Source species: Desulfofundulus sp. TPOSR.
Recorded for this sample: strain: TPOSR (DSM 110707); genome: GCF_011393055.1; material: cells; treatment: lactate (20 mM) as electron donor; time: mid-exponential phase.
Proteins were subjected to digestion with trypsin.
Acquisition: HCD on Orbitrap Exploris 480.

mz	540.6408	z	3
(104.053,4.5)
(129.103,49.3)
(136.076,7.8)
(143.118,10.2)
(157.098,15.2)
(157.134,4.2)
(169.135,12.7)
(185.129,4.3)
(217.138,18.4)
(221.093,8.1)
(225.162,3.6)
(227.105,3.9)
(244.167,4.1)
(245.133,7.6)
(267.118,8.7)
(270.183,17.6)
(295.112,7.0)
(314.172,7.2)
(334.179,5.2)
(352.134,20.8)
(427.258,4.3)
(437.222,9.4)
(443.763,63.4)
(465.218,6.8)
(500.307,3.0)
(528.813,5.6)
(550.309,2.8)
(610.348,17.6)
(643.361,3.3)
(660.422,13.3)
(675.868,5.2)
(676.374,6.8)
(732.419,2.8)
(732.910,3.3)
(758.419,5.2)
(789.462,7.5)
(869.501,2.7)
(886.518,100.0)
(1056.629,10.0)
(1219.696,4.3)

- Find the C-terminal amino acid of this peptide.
  That is lysine (K).

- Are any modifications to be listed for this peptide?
  No modifications to list.

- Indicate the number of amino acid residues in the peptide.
  Length: 14 residues.

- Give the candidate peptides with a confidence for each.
  GVLMYGIPEFRLPK
Posterior probability: 0.99

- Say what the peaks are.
  104.05 Imm-M | 129.10 a2 | 136.08 Imm-Y | 157.10 b2 | 217.14 int. LM-CO | 221.09 int. YG | 227.11 int. PE | 244.17 y2 | 245.13 int. LM | 267.12 int. MY-CO | 270.18 b3 | 295.11 int. MY | 334.18 int. YGI | 352.13 int. MYG | 443.76 y7²⁺ | 465.22 int. LMYG | 500.31 y8²⁺ | 528.81 y9²⁺ | 610.35 y10²⁺ | 643.36 int. PEFRL | 660.42 y5 | 675.87 y11²⁺ | 676.37 y11²⁺ M+1 | 732.42 y12²⁺ | 789.46 y6 | 869.50 y7-NH3 | 886.52 y7 | 1056.63 y9 | 1219.70 y10

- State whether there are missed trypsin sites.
  The chain stayed uncut after R11, which makes 1.

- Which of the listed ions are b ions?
  b2 and b3.

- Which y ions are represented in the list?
  y2, y5, y6, y7, y8, y9, y10, y11 and y12.